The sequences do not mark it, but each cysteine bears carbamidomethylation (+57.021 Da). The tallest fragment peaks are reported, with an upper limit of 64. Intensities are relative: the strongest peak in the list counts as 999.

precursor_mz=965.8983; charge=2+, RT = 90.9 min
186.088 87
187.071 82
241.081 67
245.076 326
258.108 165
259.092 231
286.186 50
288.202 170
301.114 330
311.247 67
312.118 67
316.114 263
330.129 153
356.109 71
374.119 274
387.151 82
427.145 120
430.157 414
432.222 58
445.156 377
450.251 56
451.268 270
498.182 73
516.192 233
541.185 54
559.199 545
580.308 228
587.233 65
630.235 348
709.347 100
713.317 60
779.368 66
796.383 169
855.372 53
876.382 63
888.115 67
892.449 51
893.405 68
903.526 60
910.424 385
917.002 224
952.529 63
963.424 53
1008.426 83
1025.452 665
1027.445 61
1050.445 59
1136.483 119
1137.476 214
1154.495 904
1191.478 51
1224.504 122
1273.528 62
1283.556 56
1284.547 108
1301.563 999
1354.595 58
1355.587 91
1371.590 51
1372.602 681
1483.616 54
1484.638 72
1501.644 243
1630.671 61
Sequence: [+43.0058]-AADEEAFEDNSEEYIR
Posterior probability: 0.99
Error: -2.3 ppm
Explained intensity: 81%
Protein: Exportin-2 (CSE1L, P55060)
Position in protein: 356-371
Protein's organism: Homo sapiens
Precursor neutral mass: 1929.782 Da
Fragment ions: 1301.56 (y(10)), 1154.50 (y(9)), 1372.60 (y(11)), 1025.45 (y(8)), 559.20 (b(5)), 430.16 (b(4)), 910.42 (y(7)), 445.16 (internal-ADEE), 630.24 (b(6)), 301.11 (b(3)), 245.08 (internal-DE), 374.12 (internal-DEE), 451.27 (y(3)), 316.11 (internal-ADE), 1501.64 (y(12)), 259.09 (internal-EE), 580.31 (y(4)), 1137.48 (y(9)-17), 288.20 (y(2)), 796.38 (y(6)), 330.13 (internal-EEA), 1136.48 (y(9)-18), 1284.55 (y(10)-17), 709.35 (y(5)), 1355.59 (y(11)-18 iso1), 186.09 (b(2)), 1008.43 (y(8)-17), 187.07 (internal-AD), 356.11 (internal-DEE-18), 893.41 (y(7)-17), 312.12 (internal-EEA-18), 241.08 (internal-EE-18), 1630.67 (y(13)), 1354.60 (y(11)-18), 1283.56 (y(10)-18), 541.19 (b(5)-18)

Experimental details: The sample was sourced from Homo sapiens. Recorded for this sample: strain: BT-474; material: cultured breast cancer cells; extract: phosphopeptide enrichment; fraction: 1. enzyme=trypsin. Ion dissociation was performed by HCD.